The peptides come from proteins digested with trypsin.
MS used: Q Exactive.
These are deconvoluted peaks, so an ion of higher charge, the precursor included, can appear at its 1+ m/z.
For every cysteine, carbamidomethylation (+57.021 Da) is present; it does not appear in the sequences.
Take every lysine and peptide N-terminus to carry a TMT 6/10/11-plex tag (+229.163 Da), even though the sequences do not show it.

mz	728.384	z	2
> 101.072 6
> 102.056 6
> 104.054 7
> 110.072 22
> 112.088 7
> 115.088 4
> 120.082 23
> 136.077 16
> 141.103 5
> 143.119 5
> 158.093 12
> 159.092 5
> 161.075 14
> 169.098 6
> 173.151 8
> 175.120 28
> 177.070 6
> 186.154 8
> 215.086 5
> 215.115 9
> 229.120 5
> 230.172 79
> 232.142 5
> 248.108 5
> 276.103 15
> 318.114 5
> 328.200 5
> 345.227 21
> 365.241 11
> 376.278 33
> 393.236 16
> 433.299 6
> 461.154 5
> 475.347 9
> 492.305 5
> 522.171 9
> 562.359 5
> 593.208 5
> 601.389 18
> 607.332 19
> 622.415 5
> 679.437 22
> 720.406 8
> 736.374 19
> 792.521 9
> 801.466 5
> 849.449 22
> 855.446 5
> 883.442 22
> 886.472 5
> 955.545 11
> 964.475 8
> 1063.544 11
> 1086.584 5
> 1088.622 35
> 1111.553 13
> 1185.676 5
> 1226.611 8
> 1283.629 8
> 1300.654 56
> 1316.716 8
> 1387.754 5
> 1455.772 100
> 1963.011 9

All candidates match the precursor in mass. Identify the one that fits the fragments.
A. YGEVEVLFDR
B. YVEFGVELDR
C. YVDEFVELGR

Option: C; peptide: YVDEFVELGR. Counting the matched b and y ions gives 3 for A, 5 for B and 13 for C.

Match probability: 99%
Fragment assignments: 175.120 [y1] | 232.142 [y2] | 345.227 [y3] | 720.406 [y6] | 849.449 [y7] | 964.475 [y8] | 1063.544 [y9] | 393.236 [b1] | 492.305 [b2] | 607.332 [b3] | 736.374 [b4] | 883.442 [b5] | 1111.553 [b7] | 158.093 [y1-NH3] | 215.115 [y2-NH3] | 328.200 [y3-NH3] | 365.241 [a1] | 855.446 [a5] | 1455.772 [parent] | 102.056 [imm(E)] | 112.088 [imm(R-NH3)] | 120.082 [imm(F)] | 136.077 [imm(Y)] | 230.172 [tag ion]